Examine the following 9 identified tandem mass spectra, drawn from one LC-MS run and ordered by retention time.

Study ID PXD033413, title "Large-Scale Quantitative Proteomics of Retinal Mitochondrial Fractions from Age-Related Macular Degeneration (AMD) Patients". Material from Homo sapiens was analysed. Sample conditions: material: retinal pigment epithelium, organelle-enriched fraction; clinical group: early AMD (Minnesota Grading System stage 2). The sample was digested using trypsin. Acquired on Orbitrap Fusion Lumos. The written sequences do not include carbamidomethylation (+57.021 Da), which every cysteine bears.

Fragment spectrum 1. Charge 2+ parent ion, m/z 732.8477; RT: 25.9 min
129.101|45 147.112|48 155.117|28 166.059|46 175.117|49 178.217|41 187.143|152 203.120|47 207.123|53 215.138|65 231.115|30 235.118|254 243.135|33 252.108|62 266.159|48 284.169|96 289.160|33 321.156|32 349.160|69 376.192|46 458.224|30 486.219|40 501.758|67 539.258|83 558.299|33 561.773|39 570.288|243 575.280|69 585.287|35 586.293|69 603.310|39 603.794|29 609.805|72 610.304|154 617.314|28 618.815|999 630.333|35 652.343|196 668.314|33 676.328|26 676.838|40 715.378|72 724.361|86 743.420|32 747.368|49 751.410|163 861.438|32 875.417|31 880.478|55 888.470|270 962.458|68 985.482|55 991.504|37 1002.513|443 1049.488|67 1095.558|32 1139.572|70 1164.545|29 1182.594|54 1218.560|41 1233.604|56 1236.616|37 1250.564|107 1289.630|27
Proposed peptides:
- TLSNSSQSELENR 0.90
Peak identities:
129.101|45(?) 147.112|48(?) 155.117|28(?) 166.059|46(?) 175.117|49(y1) 178.217|41(?) 187.143|152(a2) 203.120|47(?) 207.123|53(?) 215.138|65(b2) 231.115|30(?) 235.118|254(?) 243.135|33(?) 252.108|62(?) 266.159|48(?) 284.169|96(?) 289.160|33(y2) 321.156|32(?) 349.160|69(?) 376.192|46(?) 458.224|30(?) 486.219|40(b5-NH3) 501.758|67(?) 539.258|83(?) 558.299|33(?) 561.773|39(?) 570.288|243(?) 575.280|69(?) 585.287|35(?) 586.293|69(?) 603.310|39(?) 603.794|29(?) 609.805|72(?) 610.304|154(?) 617.314|28(?) 618.815|999(?) 630.333|35(?) 652.343|196(?) 668.314|33(?) 676.328|26(?) 676.838|40(?) 715.378|72(?) 724.361|86(?) 743.420|32(?) 747.368|49(y6) 751.410|163(?) 861.438|32(?) 875.417|31(y7) 880.478|55(?) 888.470|270(?) 962.458|68(y8) 985.482|55(?) 991.504|37(?) 1002.513|443(?) 1049.488|67(y9) 1095.558|32(?) 1139.572|70(?) 1164.545|29(?) 1182.594|54(?) 1218.560|41(?) 1233.604|56(?) 1236.616|37(?) 1250.564|107(y11) 1289.630|27(?)
Further peaks fit a co-eluting peptide: LDPHNHVLYSNR/2 at m/z 732.87, with 376.192 is y3; 539.258 is y4; 652.343 is y5; 751.410 is y6; 888.470 is y7; 1002.513 is y8; 1139.572 is y9; 1236.616 is y10

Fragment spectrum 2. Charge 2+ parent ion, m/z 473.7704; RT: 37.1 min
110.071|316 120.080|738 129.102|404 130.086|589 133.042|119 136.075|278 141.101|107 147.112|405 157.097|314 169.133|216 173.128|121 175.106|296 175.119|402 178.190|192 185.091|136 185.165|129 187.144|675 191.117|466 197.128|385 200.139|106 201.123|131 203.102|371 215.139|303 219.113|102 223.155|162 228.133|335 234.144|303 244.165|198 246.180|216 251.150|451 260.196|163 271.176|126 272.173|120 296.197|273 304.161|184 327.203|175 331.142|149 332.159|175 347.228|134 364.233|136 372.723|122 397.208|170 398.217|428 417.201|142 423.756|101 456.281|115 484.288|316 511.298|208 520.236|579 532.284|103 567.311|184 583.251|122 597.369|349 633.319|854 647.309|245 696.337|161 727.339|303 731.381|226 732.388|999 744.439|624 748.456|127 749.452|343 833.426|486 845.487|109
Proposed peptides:
- TTFLHISK 0.99
Peak identities:
110.071|316(Imm-H) 120.080|738(Imm-F) 129.102|404(y1-H2O) 130.086|589(y1-NH3) 133.042|119(?) 136.075|278(?) 141.101|107(?) 147.112|405(y1) 157.097|314(?) 169.133|216(?) 173.128|121(?) 175.106|296(a2) 175.119|402(?) 178.190|192(?) 185.091|136(b2-H2O) 185.165|129(?) 187.144|675(?) 191.117|466(?) 197.128|385(?) 200.139|106(?) 201.123|131(?) 203.102|371(b2) 215.139|303(?) 219.113|102(?) 223.155|162(?) 228.133|335(?) 234.144|303(y2) 244.165|198(?) 246.180|216(?) 251.150|451(?) 260.196|163(?) 271.176|126(?) 272.173|120(?) 296.197|273(?) 304.161|184(?) 327.203|175(?) 331.142|149(?) 332.159|175(b3-H2O) 347.228|134(y3) 364.233|136(int LHI) 372.723|122(y6^2) 397.208|170(?) 398.217|428(int FLH) 417.201|142(?) 423.756|101(?) 456.281|115(?) 484.288|316(y4) 511.298|208(int FLHI) 520.236|579(?) 532.284|103(?) 567.311|184(?) 583.251|122(?) 597.369|349(y5) 633.319|854(?) 647.309|245(?) 696.337|161(?) 727.339|303(?) 731.381|226(?) 732.388|999(?) 744.439|624(y6) 748.456|127(?) 749.452|343(?) 833.426|486(?) 845.487|109(y7)

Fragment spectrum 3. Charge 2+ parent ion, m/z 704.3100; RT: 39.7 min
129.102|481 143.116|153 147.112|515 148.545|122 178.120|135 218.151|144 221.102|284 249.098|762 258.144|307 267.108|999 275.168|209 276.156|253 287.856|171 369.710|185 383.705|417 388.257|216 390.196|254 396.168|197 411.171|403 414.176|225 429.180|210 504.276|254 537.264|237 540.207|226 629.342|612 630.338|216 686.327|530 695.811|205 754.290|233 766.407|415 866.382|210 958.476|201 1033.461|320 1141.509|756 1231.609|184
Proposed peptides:
- EHFQDDVFNEK 0.99
Peak identities:
129.102|481(y1-H2O) 143.116|153(?) 147.112|515(y1) 148.545|122(?) 178.120|135(?) 218.151|144(?) 221.102|284(?) 249.098|762(b2-H2O) 258.144|307(y2-H2O) 267.108|999(b2) 275.168|209(?) 276.156|253(y2) 287.856|171(?) 369.710|185(?) 383.705|417(?) 388.257|216(?) 390.196|254(y3) 396.168|197(b3-H2O) 411.171|403(?) 414.176|225(b3) 429.180|210(?) 504.276|254(?) 537.264|237(y4) 540.207|226(?) 629.342|612(?) 630.338|216(?) 686.327|530(?) 695.811|205(?) 754.290|233(?) 766.407|415(?) 866.382|210(y7) 958.476|201(?) 1033.461|320(?) 1141.509|756(y9) 1231.609|184(?)

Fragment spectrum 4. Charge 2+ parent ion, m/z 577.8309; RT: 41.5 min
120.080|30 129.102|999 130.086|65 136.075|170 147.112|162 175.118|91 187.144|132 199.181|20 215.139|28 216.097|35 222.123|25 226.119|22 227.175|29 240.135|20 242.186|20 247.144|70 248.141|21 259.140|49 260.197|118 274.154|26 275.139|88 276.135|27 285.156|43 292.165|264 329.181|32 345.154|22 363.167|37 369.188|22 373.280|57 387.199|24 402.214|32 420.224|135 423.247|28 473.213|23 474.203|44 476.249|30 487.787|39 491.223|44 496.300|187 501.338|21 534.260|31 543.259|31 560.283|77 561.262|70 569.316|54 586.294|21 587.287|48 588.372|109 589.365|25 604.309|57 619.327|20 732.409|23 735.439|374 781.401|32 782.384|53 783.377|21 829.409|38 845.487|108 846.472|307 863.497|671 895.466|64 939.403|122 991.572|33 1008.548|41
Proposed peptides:
- YKQFSQILK 0.99
Peak identities:
120.080|30(Imm-F) 129.102|999(y1-H2O) 130.086|65(y1-NH3) 136.075|170(Imm-Y) 147.112|162(y1) 175.118|91(?) 187.144|132(?) 199.181|20(int IL-CO) 215.139|28(?) 216.097|35(int SQ) 222.123|25(?) 226.119|22(?) 227.175|29(int IL) 240.135|20(?) 242.186|20(y2-H2O) 247.144|70(?) 248.141|21(int QF-CO) 259.140|49(?) 260.197|118(y2) 274.154|26(b2-H2O) 275.139|88(b2-NH3) 276.135|27(int QF) 285.156|43(?) 292.165|264(b2) 329.181|32(int SQI) 345.154|22(int QFS-H2O) 363.167|37(int QFS) 369.188|22(?) 373.280|57(y3) 387.199|24(?) 402.214|32(b3-H2O) 420.224|135(b3) 423.247|28(y7-H2O^2) 473.213|23(?) 474.203|44(?) 476.249|30(int FSQI) 487.787|39(y8-NH3^2) 491.223|44(int QFSQ) 496.300|187(y8^2) 501.338|21(y4) 534.260|31(?) 543.259|31(?) 560.283|77(?) 561.262|70(?) 569.316|54(p-NH3^2) 586.294|21(?) 587.287|48(?) 588.372|109(y5) 589.365|25(?) 604.309|57(?) 619.327|20(?) 732.409|23(?) 735.439|374(y6) 781.401|32(?) 782.384|53(b6) 783.377|21(?) 829.409|38(?) 845.487|108(y7-H2O) 846.472|307(y7-NH3) 863.497|671(y7) 895.466|64(b7) 939.403|122(?) 991.572|33(?) 1008.548|41(b8)

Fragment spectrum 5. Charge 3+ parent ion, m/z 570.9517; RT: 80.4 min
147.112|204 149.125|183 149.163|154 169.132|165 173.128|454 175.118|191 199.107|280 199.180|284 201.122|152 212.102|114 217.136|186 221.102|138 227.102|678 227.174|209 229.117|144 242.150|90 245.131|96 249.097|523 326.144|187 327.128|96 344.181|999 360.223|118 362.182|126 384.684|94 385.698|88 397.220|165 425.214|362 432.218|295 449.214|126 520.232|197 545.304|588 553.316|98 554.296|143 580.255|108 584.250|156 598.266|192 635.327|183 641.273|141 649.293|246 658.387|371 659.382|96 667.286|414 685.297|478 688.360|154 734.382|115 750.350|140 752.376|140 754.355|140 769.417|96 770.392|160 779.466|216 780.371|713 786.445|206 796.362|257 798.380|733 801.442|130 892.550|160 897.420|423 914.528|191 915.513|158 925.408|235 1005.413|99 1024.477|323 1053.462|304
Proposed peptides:
- FSREEFEQILQER 0.99
Peak identities:
147.112|204(?) 149.125|183(?) 149.163|154(?) 169.132|165(?) 173.128|454(?) 175.118|191(y1) 199.107|280(?) 199.180|284(?) 201.122|152(?) 212.102|114(?) 217.136|186(?) 221.102|138(?) 227.102|678(?) 227.174|209(?) 229.117|144(?) 242.150|90(?) 245.131|96(?) 249.097|523(?) 326.144|187(?) 327.128|96(?) 344.181|999(?) 360.223|118(?) 362.182|126(?) 384.684|94(?) 385.698|88(?) 397.220|165(?) 425.214|362(?) 432.218|295(y3) 449.214|126(?) 520.232|197(?) 545.304|588(y4) 553.316|98(?) 554.296|143(?) 580.255|108(?) 584.250|156(?) 598.266|192(?) 635.327|183(?) 641.273|141(?) 649.293|246(b5) 658.387|371(y5) 659.382|96(?) 667.286|414(?) 685.297|478(?) 688.360|154(?) 734.382|115(?) 750.350|140(?) 752.376|140(?) 754.355|140(?) 769.417|96(y6-NH3) 770.392|160(?) 779.466|216(?) 780.371|713(?) 786.445|206(y6) 796.362|257(b6) 798.380|733(?) 801.442|130(?) 892.550|160(?) 897.420|423(?) 914.528|191(?) 915.513|158(?) 925.408|235(b7) 1005.413|99(?) 1024.477|323(?) 1053.462|304(b8)
Further peaks fit a co-eluting peptide: SLMDHTIPEV/2 at m/z 571.28, with 201.122 is b2; 344.181 is y3; 584.250 is b5; 685.297 is b6; 798.380 is b7; 1024.477 is b9

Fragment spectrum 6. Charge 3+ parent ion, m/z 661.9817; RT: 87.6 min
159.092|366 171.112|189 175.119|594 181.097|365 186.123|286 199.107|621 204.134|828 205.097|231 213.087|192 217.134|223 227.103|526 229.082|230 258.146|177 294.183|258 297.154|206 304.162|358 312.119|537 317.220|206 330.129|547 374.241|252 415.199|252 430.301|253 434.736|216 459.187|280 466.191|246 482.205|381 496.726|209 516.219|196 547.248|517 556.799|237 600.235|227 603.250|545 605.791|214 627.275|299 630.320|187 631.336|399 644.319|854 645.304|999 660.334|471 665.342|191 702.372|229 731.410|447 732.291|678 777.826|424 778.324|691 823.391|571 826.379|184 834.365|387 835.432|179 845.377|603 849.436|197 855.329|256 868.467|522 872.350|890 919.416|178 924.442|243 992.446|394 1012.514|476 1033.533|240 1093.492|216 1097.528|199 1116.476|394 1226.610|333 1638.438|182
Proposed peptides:
- FGEEHSANPFHWDLIGK 0.99
Peak identities:
159.092|366(Imm-W) 171.112|189(?) 175.119|594(?) 181.097|365(?) 186.123|286(y2-H2O) 199.107|621(?) 204.134|828(y2) 205.097|231(b2) 213.087|192(?) 217.134|223(?) 227.103|526(?) 229.082|230(?) 258.146|177(?) 294.183|258(?) 297.154|206(?) 304.162|358(?) 312.119|537(?) 317.220|206(y3) 330.129|547(?) 374.241|252(?) 415.199|252(int WDL) 430.301|253(y4) 434.736|216(y7^2) 459.187|280(?) 466.191|246(?) 482.205|381(?) 496.726|209(?) 516.219|196(?) 547.248|517(?) 556.799|237(y9^2) 600.235|227(b5) 603.250|545(?) 605.791|214(?) 627.275|299(b11^2) 630.320|187(?) 631.336|399(?) 644.319|854(?) 645.304|999(?) 660.334|471(?) 665.342|191(?) 702.372|229(?) 731.410|447(y6) 732.291|678(?) 777.826|424(b13^2) 778.324|691(b13^2+i) 823.391|571(?) 826.379|184(?) 834.365|387(b14^2) 835.432|179(?) 845.377|603(?) 849.436|197(?) 855.329|256(b8-NH3) 868.467|522(y7) 872.350|890(b8) 919.416|178(b16^2) 924.442|243(?) 992.446|394(?) 1012.514|476(?) 1033.533|240(?) 1093.492|216(?) 1097.528|199(?) 1116.476|394(b10) 1226.610|333(?) 1638.438|182(?)

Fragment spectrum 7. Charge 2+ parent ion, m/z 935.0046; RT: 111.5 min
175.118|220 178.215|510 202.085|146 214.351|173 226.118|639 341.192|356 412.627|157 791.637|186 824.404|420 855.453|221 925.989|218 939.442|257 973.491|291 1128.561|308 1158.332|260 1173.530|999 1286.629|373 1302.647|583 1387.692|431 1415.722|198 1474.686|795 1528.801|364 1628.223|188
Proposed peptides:
- RPFGVAVMDITDIIHGK 0.90
Peak identities:
175.118|220(?) 178.215|510(?) 202.085|146(?) 214.351|173(?) 226.118|639(?) 341.192|356(y3) 412.627|157(?) 791.637|186(?) 824.404|420(?) 855.453|221(?) 925.989|218(p-H2O^2) 939.442|257(?) 973.491|291(b9) 1128.561|308(?) 1158.332|260(?) 1173.530|999(?) 1286.629|373(?) 1302.647|583(b12) 1387.692|431(?) 1415.722|198(b13) 1474.686|795(?) 1528.801|364(b14) 1628.223|188(?)

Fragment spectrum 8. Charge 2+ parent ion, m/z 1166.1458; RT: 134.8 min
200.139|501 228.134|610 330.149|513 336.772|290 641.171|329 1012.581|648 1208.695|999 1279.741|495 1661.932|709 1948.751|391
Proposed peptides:
- NILPMTPVWAPVPNLNADLKK 0.90
Peak identities:
200.139|501(a2) 228.134|610(b2) 330.149|513(int PMT) 336.772|290(?) 641.171|329(?) 1012.581|648(y9) 1208.695|999(y11) 1279.741|495(y12) 1661.932|709(y15) 1948.751|391(?)

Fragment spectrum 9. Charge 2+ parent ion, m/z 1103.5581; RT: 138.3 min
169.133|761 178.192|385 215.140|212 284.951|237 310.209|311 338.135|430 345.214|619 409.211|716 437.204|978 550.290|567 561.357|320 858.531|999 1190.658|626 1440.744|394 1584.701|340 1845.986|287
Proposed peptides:
- [-17.0265]-QEPVITDSYSGSTPSITSLIK 0.90
Peak identities:
169.133|761(?) 178.192|385(?) 215.140|212(int IT) 284.951|237(?) 310.209|311(?) 338.135|430(b3) 345.214|619(?) 409.211|716(a4) 437.204|978(b4) 550.290|567(b5) 561.357|320(y5) 858.531|999(y8) 1190.658|626(y12) 1440.744|394(y14) 1584.701|340(?) 1845.986|287(?)